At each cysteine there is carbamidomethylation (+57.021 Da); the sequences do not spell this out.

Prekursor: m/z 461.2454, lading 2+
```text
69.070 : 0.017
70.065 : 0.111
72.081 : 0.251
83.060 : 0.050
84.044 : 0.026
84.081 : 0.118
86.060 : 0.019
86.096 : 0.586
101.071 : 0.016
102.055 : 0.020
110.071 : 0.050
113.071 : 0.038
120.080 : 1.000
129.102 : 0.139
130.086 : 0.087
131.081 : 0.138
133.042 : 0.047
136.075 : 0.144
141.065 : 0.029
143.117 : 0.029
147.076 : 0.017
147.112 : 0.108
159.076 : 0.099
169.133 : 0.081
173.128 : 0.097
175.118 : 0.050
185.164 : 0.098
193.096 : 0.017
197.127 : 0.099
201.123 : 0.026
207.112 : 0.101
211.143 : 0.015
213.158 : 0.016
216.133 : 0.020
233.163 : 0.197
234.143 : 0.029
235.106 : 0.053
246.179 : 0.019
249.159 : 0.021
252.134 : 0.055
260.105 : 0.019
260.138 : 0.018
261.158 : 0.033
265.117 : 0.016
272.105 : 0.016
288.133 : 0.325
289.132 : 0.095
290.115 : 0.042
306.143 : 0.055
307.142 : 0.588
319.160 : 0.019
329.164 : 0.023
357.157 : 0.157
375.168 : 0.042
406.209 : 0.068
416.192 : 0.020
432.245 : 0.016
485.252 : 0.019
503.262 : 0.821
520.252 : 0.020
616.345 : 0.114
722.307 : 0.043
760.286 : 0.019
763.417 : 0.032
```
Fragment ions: imm F = 120.080 | y4 = 503.262 | y2 = 307.142 | imm L/I = 86.096 | b3-18 = 288.133 | imm V = 72.081 | internal FI-28 = 233.163 | internal PVC = 357.157 | y1-18 = 129.102 | a2 = 131.081 | imm K-17 = 84.081 | y5 = 616.345 | imm P = 70.065 | y1 = 147.112 | internal SF-28 = 207.112 | internal PV = 197.127 | b2 = 159.076 | y2-18 = 289.132 | y1-17 = 130.086 | internal PV-28 = 169.133 | y3 = 406.209 | b3 = 306.143 | y4^2 = 252.134 | internal SF = 235.106 | imm C(cam) = 133.042 | y2-17 = 290.115 | internal FI = 261.158 | y6 = 763.417 | b2-18 = 141.065 | internal VC = 260.105 | y4-18 = 485.252 | internal IP = 211.143
Suggested sequence: ASFIPVCK
Reliability: almost certain
Mods: only the fixed ones | Chemical formula: C42H68N10O11S | Intensity explained: 84% | Bond coverage: 6 of 7 | Source protein: OCIA domain-containing protein (MEDL_19225, A0A8S3R6L1) | Taxon: Mytilus edulis | Stretches of unproven order: A1-S2

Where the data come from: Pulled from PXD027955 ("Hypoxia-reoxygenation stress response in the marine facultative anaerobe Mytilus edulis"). This one is from Mytilus edulis. Recorded for this sample: material: digestive gland mitochondria; extract: phosphoprotein enrichment; treatment: normoxic control. Protein digestion was performed with trypsin. Analysis was carried out on Q Exactive.